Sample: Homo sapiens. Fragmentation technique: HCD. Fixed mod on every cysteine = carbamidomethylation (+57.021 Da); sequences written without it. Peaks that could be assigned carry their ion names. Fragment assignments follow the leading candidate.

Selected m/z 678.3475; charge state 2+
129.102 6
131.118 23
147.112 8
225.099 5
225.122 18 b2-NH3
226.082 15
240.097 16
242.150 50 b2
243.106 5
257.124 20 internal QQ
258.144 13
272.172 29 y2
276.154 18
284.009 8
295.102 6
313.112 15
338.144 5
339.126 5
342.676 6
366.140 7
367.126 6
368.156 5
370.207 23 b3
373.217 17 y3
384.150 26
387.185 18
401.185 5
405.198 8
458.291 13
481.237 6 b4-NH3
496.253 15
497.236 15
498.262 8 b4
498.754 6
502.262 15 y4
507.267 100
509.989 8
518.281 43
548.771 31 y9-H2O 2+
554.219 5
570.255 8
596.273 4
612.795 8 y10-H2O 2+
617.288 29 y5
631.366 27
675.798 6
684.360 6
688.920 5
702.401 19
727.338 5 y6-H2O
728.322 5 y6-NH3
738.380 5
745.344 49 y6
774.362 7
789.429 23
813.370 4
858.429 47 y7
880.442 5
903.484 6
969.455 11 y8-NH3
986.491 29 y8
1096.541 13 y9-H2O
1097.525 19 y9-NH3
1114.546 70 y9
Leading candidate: LQQQLQDETPR
Assignment confidence: 0.99
Other contenders: nothing close
Theoretical neutral mass: 1354.6841 Da; Error: -2.7 ppm; From protein: Testis-specific serine kinase substrate (TSKS, Q9UJT2); Position in protein: 227-237; Measured neutral mass: 1354.680 Da; Residues whose order the peaks leave open: L1-Q2, P10-R11